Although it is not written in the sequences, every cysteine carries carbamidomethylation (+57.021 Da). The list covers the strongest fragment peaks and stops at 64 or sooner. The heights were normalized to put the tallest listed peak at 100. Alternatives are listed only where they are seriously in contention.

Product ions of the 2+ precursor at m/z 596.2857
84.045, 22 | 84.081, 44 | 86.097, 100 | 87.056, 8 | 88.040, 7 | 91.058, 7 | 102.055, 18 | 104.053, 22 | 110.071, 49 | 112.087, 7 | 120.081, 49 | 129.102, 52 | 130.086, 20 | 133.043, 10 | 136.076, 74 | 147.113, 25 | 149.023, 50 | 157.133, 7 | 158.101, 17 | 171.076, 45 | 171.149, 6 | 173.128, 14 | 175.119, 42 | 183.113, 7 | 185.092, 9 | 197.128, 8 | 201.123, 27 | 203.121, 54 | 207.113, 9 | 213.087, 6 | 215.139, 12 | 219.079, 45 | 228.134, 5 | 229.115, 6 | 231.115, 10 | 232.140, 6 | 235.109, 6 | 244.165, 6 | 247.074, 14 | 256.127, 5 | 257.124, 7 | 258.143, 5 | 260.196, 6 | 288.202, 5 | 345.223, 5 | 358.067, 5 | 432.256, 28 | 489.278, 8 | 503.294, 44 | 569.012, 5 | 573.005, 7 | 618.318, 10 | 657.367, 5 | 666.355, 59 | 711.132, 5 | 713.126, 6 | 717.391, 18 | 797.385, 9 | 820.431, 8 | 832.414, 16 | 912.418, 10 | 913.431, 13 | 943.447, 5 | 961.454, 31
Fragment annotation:
- 86.097: immonium L/I
- 203.121: a2
- 175.119: y1
- 961.454: y8
- 104.053: immonium M
- 84.045: immonium E-H2O
- 717.391: y6
- 102.055: immonium E
- 832.414: y7
- 618.318: y5
- 231.115: b2
- 489.278: y4
- 87.056: immonium N
- 112.087: immonium R-NH3
- 88.040: immonium D
- 288.202: y2
- 943.447: y8-H2O
Possible peptides: {"MVEDVENSIR": "99%"}
Modified residues: none | Molecular formula: C48H82N14O19S | Calculated mass: 1190.5601 Da | Precursor mass error: -2.8 ppm | Matched intensity: 31% | Cleavages seen: 7 of 9 | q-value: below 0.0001 | From protein: F-actin-capping protein subunit beta (A0A5K4F8V1) | Protein positions: 254-263 | Protein's organism: Schistosoma mansoni | Precursor neutral mass: 1190.557 Da | Order taken from the database: M1-V2, N7-S8

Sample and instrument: Organism: Schistosoma mansoni. Sample details: material: male posterior third (back end); time: adult, 45 days after mouse infection; sex: male. The protease used was trypsin.